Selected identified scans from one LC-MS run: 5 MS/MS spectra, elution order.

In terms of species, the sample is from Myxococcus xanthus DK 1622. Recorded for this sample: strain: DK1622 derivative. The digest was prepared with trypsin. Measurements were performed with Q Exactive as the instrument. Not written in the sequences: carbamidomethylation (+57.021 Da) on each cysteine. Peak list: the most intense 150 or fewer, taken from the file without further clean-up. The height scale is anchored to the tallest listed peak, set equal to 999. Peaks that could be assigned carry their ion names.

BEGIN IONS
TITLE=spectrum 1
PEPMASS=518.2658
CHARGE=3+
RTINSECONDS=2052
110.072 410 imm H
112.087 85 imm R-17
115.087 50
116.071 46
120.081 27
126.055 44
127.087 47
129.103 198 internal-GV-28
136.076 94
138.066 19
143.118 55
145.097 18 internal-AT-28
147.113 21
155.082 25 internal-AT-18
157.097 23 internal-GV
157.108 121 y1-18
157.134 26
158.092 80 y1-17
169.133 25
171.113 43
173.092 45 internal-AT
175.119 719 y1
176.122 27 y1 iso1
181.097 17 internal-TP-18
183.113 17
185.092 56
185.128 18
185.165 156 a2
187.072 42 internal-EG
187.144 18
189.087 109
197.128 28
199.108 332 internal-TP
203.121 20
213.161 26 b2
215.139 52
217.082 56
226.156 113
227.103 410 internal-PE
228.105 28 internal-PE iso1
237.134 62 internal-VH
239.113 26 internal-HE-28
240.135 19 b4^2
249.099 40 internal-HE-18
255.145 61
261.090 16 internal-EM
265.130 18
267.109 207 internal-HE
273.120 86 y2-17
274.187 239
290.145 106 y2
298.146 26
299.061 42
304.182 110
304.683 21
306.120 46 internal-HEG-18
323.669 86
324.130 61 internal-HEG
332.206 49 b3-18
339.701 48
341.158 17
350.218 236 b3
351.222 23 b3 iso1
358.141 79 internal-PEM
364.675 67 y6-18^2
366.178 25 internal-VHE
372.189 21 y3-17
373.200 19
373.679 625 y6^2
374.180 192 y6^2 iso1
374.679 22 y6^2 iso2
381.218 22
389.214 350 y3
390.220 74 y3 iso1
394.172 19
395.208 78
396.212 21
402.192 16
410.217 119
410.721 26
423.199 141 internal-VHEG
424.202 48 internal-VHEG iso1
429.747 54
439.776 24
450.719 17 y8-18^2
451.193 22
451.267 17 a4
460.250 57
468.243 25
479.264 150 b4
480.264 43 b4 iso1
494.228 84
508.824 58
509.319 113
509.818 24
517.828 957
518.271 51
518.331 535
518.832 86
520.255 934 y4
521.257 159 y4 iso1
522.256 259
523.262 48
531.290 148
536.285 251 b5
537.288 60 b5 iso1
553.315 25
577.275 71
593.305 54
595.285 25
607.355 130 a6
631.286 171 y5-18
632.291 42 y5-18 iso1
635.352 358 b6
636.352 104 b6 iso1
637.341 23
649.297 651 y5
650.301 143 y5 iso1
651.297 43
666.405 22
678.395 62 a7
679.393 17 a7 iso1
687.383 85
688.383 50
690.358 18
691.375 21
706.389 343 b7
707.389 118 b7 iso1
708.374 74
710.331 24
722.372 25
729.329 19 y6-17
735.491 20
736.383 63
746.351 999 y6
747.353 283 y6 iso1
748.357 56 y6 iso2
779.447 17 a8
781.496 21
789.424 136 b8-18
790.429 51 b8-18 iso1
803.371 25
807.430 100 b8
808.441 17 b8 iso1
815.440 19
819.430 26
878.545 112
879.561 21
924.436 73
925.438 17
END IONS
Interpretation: LVHEGVATPEMVDR [almost certain]
Molecular formula: C66H109N19O22S
Calculated monoisotopic mass: 1551.7715 Da
Bonds covered: 12 of 13
From protein: 3-hydroxyacyl-CoA dehydrogenase (MXAN_2179, Q1DAC1)
Location: 208-221
Precursor neutral mass: 1551.776 Da
Order taken from the database: L1-V2
Probably co-isolated: GLQAHGTAMGVAADVR, 3+, precursor 518.60. Ions: b2 171.113, y2 274.187, y4 460.250, y5 531.290, y7 687.383, b10 924.436

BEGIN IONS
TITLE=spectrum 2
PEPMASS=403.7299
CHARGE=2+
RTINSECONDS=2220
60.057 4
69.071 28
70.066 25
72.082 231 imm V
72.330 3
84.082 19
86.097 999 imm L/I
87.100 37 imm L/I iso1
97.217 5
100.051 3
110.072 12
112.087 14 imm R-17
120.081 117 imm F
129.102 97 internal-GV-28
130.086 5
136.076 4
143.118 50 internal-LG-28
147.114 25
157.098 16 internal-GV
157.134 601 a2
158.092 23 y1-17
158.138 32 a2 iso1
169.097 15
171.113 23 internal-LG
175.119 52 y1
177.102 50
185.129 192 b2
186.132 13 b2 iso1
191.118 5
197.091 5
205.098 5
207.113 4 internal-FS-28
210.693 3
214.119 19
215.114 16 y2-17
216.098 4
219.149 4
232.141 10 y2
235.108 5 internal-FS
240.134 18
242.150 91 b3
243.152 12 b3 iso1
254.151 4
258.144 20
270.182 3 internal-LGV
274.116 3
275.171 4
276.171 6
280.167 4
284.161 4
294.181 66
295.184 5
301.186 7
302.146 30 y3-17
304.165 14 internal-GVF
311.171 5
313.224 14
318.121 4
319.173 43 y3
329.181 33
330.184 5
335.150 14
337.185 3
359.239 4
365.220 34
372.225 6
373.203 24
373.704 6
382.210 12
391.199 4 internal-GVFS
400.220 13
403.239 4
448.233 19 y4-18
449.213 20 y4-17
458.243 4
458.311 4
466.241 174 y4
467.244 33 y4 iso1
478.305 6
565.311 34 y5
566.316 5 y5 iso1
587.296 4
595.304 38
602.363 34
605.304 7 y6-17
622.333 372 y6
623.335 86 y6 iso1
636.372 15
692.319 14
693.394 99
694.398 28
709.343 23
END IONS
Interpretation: ALGVFSGR [almost certain]
Molecular formula: C36H59N11O10
Calculated monoisotopic mass: 805.4446 Da
Bonds covered: 6 of 7
From protein: Acetyl-coenzyme A carboxylase carboxyl transferase subunit alpha (accA, Q1D555)
Location: 315-322
Precursor neutral mass: 805.445 Da
Order taken from the database: A1-L2

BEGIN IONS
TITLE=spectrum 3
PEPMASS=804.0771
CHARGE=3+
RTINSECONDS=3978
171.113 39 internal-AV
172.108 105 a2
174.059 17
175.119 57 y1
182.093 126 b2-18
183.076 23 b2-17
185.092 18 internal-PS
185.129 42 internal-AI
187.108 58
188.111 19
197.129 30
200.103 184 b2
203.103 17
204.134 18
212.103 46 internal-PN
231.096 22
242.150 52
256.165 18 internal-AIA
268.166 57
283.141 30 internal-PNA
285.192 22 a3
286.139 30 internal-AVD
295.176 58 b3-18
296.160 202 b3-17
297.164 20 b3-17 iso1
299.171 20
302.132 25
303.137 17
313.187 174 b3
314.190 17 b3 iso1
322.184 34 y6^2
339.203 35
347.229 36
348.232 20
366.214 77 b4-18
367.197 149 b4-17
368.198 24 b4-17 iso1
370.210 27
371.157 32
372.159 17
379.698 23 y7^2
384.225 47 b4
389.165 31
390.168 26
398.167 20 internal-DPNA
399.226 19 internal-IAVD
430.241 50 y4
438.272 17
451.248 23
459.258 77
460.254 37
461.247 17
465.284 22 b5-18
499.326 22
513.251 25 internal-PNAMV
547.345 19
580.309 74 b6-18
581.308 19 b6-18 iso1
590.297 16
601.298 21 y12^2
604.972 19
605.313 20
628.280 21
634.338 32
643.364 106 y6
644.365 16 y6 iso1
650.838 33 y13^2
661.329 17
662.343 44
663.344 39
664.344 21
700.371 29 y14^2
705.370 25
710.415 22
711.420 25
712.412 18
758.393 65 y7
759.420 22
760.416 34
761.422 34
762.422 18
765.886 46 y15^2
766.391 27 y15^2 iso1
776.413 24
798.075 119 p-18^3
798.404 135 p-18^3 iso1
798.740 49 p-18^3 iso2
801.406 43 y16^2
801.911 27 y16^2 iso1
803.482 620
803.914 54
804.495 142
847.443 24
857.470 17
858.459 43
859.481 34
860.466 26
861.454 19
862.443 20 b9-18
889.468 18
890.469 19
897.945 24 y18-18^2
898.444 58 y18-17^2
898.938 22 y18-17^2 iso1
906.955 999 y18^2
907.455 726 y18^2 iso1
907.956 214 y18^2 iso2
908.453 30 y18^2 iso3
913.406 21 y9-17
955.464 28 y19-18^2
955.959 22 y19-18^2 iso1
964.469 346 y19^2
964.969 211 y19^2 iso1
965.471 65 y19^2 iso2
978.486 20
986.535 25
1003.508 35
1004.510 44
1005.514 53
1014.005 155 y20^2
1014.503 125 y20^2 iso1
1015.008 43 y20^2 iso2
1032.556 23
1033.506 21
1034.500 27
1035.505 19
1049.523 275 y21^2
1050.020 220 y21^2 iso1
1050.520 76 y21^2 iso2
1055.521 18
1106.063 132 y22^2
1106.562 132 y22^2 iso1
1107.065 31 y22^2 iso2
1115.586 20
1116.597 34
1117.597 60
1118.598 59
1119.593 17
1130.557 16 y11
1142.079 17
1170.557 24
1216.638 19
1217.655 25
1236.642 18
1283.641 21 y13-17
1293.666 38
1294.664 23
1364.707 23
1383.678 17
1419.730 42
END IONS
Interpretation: QAIAVDPNAMVVATVGDDGRPSAR [almost certain]
Molecular formula: C100H168N32O35S
Calculated monoisotopic mass: 2409.2071 Da
Bonds covered: 15 of 23
From protein: Pyridoxine/pyridoxamine 5'-phosphate oxidase (pdxH, Q1DCS1)
Location: 32-55
Precursor neutral mass: 2409.209 Da
Order taken from the database: Q1-A2, P7-N8, T14-D17, G19-R20, P21-A23

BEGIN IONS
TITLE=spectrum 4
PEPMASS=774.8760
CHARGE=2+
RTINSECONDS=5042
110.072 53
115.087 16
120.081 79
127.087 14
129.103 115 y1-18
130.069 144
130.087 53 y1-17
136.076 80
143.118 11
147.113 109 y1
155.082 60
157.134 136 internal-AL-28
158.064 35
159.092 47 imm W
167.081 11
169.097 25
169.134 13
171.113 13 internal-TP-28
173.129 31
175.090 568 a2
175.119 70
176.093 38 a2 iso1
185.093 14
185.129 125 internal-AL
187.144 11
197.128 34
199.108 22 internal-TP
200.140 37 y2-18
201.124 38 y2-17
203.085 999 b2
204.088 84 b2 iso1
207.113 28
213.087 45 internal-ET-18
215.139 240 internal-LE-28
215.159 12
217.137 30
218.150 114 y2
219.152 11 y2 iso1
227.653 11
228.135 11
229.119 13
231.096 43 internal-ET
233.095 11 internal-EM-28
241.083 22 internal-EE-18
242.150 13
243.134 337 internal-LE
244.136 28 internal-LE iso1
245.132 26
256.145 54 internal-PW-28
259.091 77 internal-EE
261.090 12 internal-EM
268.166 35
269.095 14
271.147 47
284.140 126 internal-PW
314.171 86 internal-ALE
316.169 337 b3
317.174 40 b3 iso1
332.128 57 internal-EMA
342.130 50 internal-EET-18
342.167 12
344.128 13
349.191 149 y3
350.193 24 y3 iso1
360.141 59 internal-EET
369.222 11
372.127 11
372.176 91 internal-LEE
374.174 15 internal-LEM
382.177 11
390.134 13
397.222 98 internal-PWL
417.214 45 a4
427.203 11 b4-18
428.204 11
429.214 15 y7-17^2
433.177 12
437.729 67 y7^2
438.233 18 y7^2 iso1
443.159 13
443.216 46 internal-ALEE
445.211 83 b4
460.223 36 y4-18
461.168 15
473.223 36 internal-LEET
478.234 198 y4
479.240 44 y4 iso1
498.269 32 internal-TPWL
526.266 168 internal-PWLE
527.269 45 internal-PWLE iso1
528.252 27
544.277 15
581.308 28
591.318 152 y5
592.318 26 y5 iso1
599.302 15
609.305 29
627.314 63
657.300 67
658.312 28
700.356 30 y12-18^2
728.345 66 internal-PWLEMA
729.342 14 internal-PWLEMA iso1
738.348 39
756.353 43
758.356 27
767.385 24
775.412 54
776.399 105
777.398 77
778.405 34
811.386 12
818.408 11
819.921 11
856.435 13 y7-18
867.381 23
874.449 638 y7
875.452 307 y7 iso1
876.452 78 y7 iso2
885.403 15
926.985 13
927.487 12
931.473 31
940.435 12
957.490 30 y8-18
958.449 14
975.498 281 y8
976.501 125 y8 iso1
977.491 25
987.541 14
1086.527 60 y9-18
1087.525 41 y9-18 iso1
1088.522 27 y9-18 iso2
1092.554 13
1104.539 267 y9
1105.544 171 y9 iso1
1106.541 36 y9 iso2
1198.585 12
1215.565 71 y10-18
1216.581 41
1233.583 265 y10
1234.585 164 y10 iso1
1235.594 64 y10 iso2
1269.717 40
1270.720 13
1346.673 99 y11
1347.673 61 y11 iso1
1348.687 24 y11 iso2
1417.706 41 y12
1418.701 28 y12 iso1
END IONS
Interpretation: MALEETPWLEMAK [almost certain]
Molecular formula: C69H109N15O21S2
Calculated monoisotopic mass: 1547.7364 Da
Bonds covered: 11 of 12
From protein: Alpha-2-macroglobulin (MXAN_2974, Q1D840)
Location: 1521-1533
Precursor neutral mass: 1547.737 Da
Order taken from the database: P7-W8

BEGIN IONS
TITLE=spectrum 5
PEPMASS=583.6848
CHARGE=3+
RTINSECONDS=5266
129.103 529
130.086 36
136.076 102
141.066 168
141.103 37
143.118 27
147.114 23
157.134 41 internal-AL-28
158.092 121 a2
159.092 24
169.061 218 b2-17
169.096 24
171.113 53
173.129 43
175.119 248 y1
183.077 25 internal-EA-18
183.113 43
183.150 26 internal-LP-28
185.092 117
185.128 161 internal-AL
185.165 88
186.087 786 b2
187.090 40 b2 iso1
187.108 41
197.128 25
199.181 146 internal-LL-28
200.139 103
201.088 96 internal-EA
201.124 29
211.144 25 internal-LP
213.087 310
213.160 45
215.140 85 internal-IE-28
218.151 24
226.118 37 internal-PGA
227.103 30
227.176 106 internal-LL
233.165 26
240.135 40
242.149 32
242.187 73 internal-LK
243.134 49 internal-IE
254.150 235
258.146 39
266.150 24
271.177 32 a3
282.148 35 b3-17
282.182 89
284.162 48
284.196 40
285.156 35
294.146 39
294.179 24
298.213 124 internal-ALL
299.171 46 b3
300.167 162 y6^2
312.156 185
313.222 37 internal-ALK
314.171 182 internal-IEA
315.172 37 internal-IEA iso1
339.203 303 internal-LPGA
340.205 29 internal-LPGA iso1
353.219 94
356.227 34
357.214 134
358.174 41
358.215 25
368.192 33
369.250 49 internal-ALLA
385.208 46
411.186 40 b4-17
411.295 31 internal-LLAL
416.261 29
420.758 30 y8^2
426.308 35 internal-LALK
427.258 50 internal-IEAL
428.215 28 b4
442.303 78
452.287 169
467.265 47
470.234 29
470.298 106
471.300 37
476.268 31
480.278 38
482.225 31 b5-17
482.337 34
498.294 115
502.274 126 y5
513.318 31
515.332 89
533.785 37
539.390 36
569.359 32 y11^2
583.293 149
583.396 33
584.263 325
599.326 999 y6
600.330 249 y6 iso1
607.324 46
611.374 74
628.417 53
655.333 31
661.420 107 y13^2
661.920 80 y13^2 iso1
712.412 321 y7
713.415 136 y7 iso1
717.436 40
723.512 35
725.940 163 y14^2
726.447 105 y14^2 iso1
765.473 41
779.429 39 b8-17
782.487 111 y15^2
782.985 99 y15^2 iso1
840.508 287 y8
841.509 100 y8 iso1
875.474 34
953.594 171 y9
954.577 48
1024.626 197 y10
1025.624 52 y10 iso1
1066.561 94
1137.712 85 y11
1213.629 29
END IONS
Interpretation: ANIEALLALKLPGAAQR [almost certain]
Molecular formula: C78H137N23O22
Calculated monoisotopic mass: 1748.0309 Da
Bonds covered: 11 of 16
From protein: FeS assembly protein SufD (sufD, Q1DD58)
Location: 426-442
Precursor neutral mass: 1748.033 Da
Order taken from the database: A1-N2, A5-L6, G13-Q16